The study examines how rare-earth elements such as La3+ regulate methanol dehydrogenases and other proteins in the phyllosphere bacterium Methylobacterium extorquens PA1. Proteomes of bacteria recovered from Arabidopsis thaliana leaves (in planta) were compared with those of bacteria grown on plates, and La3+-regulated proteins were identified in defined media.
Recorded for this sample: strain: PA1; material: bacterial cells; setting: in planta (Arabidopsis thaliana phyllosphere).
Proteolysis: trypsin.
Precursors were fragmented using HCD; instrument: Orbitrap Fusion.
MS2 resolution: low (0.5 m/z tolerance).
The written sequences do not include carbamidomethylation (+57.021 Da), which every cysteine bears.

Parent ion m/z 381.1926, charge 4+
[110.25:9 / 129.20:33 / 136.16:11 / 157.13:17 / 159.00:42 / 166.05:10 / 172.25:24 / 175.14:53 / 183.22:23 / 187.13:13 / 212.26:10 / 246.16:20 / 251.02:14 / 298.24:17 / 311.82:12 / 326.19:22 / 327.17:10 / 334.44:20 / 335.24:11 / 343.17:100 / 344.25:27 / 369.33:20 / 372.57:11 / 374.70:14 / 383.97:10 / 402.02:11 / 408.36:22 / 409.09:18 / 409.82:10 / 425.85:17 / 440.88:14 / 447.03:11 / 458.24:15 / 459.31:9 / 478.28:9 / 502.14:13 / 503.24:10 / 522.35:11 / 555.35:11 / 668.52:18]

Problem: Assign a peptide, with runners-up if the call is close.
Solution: DAIHCEKPIDPAR, probability 99%

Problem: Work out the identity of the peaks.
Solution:
  157.13 y1-H2O
  159.00 a2
  172.25 y3++
  175.14 y1
  187.13 b2
  246.16 y2
  343.17 y3
  458.24 y4
  668.52 y11++ or y6

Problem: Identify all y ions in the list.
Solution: y1, y2, y3 and y4.

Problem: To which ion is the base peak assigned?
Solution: m/z: 343.17 | Ion: y3 | Description: the last 3 residues (PAR), charge 1+